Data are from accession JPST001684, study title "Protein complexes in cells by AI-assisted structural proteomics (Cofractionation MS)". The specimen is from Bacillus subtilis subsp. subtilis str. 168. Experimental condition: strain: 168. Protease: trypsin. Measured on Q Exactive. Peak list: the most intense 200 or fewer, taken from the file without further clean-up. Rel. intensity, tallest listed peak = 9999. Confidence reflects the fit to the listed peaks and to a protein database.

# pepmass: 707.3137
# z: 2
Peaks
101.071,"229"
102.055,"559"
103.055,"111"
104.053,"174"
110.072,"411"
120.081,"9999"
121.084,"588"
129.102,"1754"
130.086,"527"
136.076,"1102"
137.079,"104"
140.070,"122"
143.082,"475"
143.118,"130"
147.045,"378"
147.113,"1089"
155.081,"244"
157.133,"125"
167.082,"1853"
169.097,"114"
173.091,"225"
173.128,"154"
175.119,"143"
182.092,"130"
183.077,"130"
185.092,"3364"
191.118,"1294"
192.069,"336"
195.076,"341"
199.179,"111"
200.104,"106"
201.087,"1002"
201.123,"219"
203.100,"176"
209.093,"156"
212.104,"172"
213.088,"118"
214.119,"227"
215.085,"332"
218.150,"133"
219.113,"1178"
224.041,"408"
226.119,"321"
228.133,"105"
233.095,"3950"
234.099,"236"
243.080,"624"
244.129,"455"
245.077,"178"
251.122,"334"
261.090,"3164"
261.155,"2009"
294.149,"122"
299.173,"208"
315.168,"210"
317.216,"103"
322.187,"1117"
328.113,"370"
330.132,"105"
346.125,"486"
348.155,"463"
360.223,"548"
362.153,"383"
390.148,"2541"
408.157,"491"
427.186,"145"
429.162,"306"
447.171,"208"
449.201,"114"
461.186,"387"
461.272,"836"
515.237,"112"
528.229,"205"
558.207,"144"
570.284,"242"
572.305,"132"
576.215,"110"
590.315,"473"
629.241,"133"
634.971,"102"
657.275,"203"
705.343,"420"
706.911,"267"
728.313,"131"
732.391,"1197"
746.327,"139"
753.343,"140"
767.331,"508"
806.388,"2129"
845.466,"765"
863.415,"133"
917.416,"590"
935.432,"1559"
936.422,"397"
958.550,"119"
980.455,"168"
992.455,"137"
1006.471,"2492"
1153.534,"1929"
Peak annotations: a1 at 102.055, immonium M at 104.053, immonium F at 120.081, immonium F M+1 at 121.084, y1-H2O at 129.102, y1-NH3 at 130.086, y1 at 147.113, int(AE-CO) at 173.091, int(TV-CO) at 173.128, int(AE-H2O) at 183.077, int(FA-CO) at 191.118, int(AE) at 201.087, int(TV) at 201.123, int(VN) at 214.119, int(FA) at 219.113, a2 at 233.095, a2 M+1 at 234.099, b2-H2O at 243.080, y2-NH3 at 244.129, int(DE) at 245.077, b2 at 261.090, y2 at 261.155, int(TVN) at 315.168, int(ETD-H2O) at 328.113, int(ETD) at 346.125, int(FAE) at 348.155, y3 at 360.223, b3-H2O at 390.148, b3 at 408.157, int(TDET) at 447.171, int(FAET) at 449.201, b4-H2O at 461.186, y4 at 461.272, y5-H2O at 572.305, y5 at 590.315, y6 at 705.343, y7 at 806.388, y8-H2O at 917.416, y8 at 935.432, y9 at 1006.471, y10 at 1153.534
Putative IDs:
1) EMFAETDETVNK | 0.99
Mods: none; Elemental formula: C59H92N14O24S; Calculated mass: 1412.6130 Da; Error: -0.1 ppm; Matched intensity: 70%; Backbone bonds with an ion: 10 of 11; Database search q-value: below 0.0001; Protein: Triosephosphate isomerase (tpiA, P27876); Location: 100-111; Measured neutral mass: 1412.613 Da; Residues whose order the peaks leave open: E1-M2